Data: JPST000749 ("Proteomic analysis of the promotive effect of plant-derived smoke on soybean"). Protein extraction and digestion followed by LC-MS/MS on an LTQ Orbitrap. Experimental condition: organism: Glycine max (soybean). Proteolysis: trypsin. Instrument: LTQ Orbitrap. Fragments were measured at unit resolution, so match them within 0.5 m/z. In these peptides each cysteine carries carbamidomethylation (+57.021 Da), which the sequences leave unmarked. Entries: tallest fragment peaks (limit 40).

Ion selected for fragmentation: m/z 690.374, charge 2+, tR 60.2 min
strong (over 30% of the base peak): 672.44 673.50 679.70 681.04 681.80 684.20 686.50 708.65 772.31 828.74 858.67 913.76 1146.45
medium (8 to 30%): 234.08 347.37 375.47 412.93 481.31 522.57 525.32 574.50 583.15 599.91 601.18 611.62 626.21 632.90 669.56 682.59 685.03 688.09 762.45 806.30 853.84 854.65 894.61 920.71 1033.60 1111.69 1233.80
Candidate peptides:
1. DVTDYIVNIISK (confidence 99%)
Elemental formula: C62H102N14O21
Explained intensity: 30%
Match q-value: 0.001
Observed mass: 1378.733 Da
Stretches of unproven order: V2-I6
Matched peaks: {"234.08": "y2", "347.37": "y3", "574.50": "y5", "632.90": "y11++", "673.50": "y6", "681.80": "prec-H2O++", "806.30": "b7", "920.71": "b8", "1033.60": "b9", "1146.45": "b10", "1233.80": "b11"}